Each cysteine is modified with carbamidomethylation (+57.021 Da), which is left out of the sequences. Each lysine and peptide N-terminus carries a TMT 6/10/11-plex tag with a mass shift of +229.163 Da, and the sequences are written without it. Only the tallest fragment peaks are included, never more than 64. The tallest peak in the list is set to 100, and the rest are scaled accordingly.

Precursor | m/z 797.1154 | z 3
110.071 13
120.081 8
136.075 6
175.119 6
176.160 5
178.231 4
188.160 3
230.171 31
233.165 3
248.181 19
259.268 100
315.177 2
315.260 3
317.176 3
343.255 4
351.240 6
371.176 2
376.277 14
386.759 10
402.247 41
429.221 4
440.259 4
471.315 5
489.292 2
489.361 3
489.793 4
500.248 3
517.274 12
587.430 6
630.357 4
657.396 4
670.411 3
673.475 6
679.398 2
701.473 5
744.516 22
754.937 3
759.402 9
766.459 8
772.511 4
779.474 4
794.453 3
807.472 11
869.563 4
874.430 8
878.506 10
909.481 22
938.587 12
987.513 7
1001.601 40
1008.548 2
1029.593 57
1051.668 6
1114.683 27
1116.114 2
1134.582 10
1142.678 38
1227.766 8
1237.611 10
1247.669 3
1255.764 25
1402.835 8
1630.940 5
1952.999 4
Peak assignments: y1 (175.119), y4 (402.247), y5 (517.274), y6 (630.357), y7 (759.402), y8 (874.430), y9 (987.513), y10 (1134.582), y11 (1247.669), b1 (587.430), b2 (701.473), b2++ (351.240), b3 (772.511), b3++ (386.759), b4 (869.563), b5 (1029.593), b6 (1142.678), b7 (1255.764), b8 (1402.835), b10 (1630.940), y5-NH3 (500.248), a2 (673.475), a3 (744.516), a5 (1001.601), a6 (1114.683), a7 (1227.766), internal PCL (371.176), imm F (120.081), cleaved tag (230.171)
Candidate sequences:
#1 KNAPCLIFIDEIDAVGR [confident, 99%]
Modifications: only the fixed ones; Chemical formula: C101[13C]8H179N25[15N]2O30S; Theoretical neutral mass: 2388.3241 Da; Share of listed intensity explained: 57%; From protein: ATP-dependent zinc metalloprotease FtsH (ftsH, P37476); Precursor neutral mass: 2388.324 Da

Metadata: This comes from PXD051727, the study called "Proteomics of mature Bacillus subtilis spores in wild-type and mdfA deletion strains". The biological source of the sample is Bacillus subtilis PY79. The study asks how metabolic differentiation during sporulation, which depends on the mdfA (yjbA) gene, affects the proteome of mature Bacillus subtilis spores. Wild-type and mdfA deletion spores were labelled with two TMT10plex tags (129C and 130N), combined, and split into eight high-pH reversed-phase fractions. Protease: trypsin. These spectra were measured on Orbitrap Fusion.